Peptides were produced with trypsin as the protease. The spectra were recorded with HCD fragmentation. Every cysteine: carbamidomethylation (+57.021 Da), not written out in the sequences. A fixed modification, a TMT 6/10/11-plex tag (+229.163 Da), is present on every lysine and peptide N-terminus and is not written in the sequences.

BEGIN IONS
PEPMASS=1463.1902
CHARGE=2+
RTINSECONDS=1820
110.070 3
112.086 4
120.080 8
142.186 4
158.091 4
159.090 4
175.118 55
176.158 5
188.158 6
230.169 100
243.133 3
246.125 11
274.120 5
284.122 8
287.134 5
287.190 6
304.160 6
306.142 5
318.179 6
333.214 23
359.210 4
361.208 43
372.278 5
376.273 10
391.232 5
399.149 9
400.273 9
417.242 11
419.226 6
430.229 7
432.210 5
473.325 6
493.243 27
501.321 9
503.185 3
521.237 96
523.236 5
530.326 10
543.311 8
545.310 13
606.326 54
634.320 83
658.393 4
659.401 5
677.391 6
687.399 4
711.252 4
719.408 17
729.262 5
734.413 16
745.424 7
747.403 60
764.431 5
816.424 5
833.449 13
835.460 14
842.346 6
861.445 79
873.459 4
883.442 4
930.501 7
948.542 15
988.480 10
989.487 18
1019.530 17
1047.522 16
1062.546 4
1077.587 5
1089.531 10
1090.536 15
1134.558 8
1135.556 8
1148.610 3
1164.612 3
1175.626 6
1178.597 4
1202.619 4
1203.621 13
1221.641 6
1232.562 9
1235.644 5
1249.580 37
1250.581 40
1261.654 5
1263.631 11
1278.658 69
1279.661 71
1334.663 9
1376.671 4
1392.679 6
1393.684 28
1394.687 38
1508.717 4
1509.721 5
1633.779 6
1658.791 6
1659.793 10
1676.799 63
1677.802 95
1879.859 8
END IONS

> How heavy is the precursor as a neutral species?
By the relation M = (m/z − 1.00728) × 2, M is 2924.366 Da.

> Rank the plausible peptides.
{"MCLLNWSDPADDGGSEITGFIIER": "secure, 99%"}

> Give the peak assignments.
{"tag ion": 230.169, "b2": 521.237, "y16 isotope": 1677.802, "b3": 634.320, "b5": 861.445, "y12 isotope": 1279.661, "y12": 1278.658, "y16": 1676.799, "b4": 747.403, "y1": 175.118, "a3": 606.326, "b1": 361.208, "b8 isotope": 1250.581, "y13 isotope": 1394.687, "b8": 1249.580, "y13": 1393.684, "a2": 493.243, "a1": 333.214, "a6": 1019.530, "a4": 719.408, "y6": 734.413, "b6": 1047.522, "y8": 948.542, "y7": 835.460, "a5": 833.449, "y11-H2O": 1203.621, "y3": 417.242, "int. CL-CO": 246.125, "y4": 530.326, "y16-H2O isotope": 1659.793, "b8-NH3": 1232.562, "int. DPAD": 399.149, "b7 isotope": 1135.556, "immonium F": 120.080, "b7": 1134.558, "int. DPA": 284.122, "y16-H2O": 1658.791, "int. ITGF": 419.226, "y11": 1221.641, "y2": 304.160, "y5": 677.391, "int. GFI": 318.179, "y14 isotope": 1509.721, "int. CL": 274.120, "int. TGF": 306.142, "y2-NH3": 287.134, "y9": 1077.587, "immonium W": 159.090, "y14": 1508.717, "y1-NH3": 158.091, "immonium R-NH3": 112.086, "int. NWSD": 503.185, "int. EI": 243.133, "y10": 1164.612}

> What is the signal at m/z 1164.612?
m/z 1164.612 is due to y10, that is, the last 10 residues (SEITGFIIER), charge 1+.

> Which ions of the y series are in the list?
y1, y2, y3, y4, y5, y6, y7, y8, y9, y10, y11, y12, y13, y14 and y16.

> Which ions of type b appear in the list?
b1, b2, b3, b4, b5, b6, b7 and b8.

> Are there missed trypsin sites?
There are none.